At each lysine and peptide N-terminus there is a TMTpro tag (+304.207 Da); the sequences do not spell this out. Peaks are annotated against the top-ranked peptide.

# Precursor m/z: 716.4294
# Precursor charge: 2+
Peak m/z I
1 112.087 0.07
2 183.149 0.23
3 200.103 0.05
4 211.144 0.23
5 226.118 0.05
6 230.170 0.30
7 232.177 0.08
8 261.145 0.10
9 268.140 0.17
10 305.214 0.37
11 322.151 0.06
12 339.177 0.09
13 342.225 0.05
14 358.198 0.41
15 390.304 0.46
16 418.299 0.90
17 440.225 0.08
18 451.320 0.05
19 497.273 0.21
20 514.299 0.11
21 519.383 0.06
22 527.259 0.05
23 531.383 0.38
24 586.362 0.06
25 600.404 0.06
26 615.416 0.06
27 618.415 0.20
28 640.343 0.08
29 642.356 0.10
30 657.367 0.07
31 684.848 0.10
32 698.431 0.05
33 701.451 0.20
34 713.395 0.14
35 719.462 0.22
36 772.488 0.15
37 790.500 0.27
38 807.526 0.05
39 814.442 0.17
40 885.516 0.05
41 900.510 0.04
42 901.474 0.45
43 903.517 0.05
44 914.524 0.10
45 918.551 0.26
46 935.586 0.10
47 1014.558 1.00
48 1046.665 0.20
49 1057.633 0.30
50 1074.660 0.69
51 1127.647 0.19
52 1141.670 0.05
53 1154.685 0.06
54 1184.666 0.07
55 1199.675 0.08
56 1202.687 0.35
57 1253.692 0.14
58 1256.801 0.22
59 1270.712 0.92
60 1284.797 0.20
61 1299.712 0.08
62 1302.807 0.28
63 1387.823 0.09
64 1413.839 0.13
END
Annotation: y2 +LE at 261.145, y3 +P at 358.198, y4 +R at 514.299, y5 +Q at 642.356, y6 +A at 713.395, y7 +T at 814.442, y8 +S at 901.474, y9 +L at 1014.558, b1 +I at 418.299, b2 +L at 531.383, b3 +S at 618.415, b4 +T at 719.462, b5 +A at 790.500, b6 +Q at 918.551, b7 +R at 1074.660, b8(2+) +P at 586.362, b9 +L at 1284.797, y4-17 at 497.273, b3-18 at 600.404, b4-18 at 701.451, b5-18 at 772.488, b7-17 at 1057.633, b8-17 at 1154.685, a1 at 390.304, a7 at 1046.665, a9 at 1256.801, int PL-28 at 183.149, int AQ at 200.103, int PL at 211.144, imm. R-17 at 112.087, whole tag at 305.214
ID: ILSTAQRPLE [confident]
Molecular formula: C57[13C]7H111N15[15N]2O19; Precursor error: +1.7 ppm; Share of listed intensity explained: 67%; Bond coverage: 9 of 9; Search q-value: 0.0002; Protein match: Xylulose kinase (Xylb, Q3TNA1); Species: Mus musculus; Neutral mass: 1430.844 Da; Stretches of unproven order: none

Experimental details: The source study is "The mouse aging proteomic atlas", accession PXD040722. This sample is of Mus musculus origin. Sample details: strain: C57BL/6J; genotype: wild type; mixed in run: ages 6, 15, 24 and 30 months. Proteolytic enzyme: trypsin. MS instrument: Orbitrap Fusion Lumos.